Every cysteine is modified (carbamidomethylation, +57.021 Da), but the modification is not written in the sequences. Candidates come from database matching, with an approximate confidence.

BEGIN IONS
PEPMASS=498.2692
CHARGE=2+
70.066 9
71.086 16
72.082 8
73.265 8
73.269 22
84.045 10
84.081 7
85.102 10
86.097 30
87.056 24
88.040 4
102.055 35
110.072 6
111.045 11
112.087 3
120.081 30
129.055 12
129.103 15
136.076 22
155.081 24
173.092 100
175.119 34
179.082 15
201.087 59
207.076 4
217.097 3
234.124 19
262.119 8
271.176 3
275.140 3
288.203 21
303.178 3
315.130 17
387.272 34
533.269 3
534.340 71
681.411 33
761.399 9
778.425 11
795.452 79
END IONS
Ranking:
- AENFFVLR	99%
Calculated mass: 994.5236 Da
Matched intensity: 75%
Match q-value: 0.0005
Protein: Actin-related protein 2/3 complex subunit 4 (NEMVEDRAFT_v1g236559, A7RRG4)
Protein's organism: Nematostella vectensis
Labelled peaks:
a2 173.092
y6 795.452
y4 534.340
b2 201.087
Imm-E 102.055
y3 387.272
y1 175.119
y5 681.411
Imm-F 120.081
Imm-L/I 86.097
Imm-N 87.056
y2 288.203
internal NF-CO 234.124
b3 315.130
y6-NH3 778.425
Imm-E-H2O 84.045
Imm-V 72.082
internal NF 262.119
y2-NH3 271.176
Imm-R-NH3 112.087

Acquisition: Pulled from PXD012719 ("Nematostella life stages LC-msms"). The sample was sourced from Nematostella vectensis. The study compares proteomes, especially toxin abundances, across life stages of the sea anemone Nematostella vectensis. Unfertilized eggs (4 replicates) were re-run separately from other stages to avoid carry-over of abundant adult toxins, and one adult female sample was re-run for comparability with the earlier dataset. The enzyme used for digestion was trypsin. Source instrument: Q Exactive. Charge deconvolution was applied to those fragments whose charge was readable.